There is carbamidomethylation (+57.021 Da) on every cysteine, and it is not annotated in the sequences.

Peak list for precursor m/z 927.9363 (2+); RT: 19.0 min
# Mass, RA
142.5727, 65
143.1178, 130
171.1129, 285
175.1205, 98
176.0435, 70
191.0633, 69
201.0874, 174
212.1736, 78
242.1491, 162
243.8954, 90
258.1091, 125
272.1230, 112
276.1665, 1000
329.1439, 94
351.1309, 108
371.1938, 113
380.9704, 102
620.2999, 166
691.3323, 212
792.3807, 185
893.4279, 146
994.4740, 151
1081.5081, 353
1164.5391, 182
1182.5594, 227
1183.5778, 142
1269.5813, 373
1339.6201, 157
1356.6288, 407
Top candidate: VAAEQSSTSTTTAGTADTR (very high, 99%)
PTMs: none; Calculated mass: 1853.8603 Da; Matched intensity: 87%; Protein: PAB1-binding protein 1 (MMYC01_207936, A0A175W4R5); Species: Madurella mycetomatis; Neutral mass: 1853.858 Da; Stretches of unproven order: V1-A2, G14-D17
Interpreted peaks: 276.1665 [y2] | 1356.6288 [y14] | 1269.5813 [y13] | 1081.5081 [y11] | 171.1129 [b2] | 1182.5594 [y12] | 691.3323 [y7] | 792.3807 [y8] | 1164.5391 [b12] | 201.0874 [internal AE] | 620.2999 [y6] | 242.1491 [b3] | 1339.6201 [y14-NH3] | 994.4740 [y10] | 893.4279 [y9] | 143.1178 [a2] | 258.1091 [internal EQ] | 371.1938 [b4] | 272.1230 [internal AAE] | 175.1205 [y1] | 329.1439 [internal AEQ]

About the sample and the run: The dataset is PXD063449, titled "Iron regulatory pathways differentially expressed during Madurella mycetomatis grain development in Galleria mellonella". The sample was sourced from Madurella mycetomatis. The sample: strain: MM55; material: mycelia; treatment: iron limitation; time: 7 days; medium: iron-deplete yeast nitrogen base with glucose and glutamine, pH 6.5; extract: SDS lysate, FASP tryptic digest. Proteolysis was carried out with trypsin. The instrument in this experiment was Q Exactive; ions were fragmented by HCD.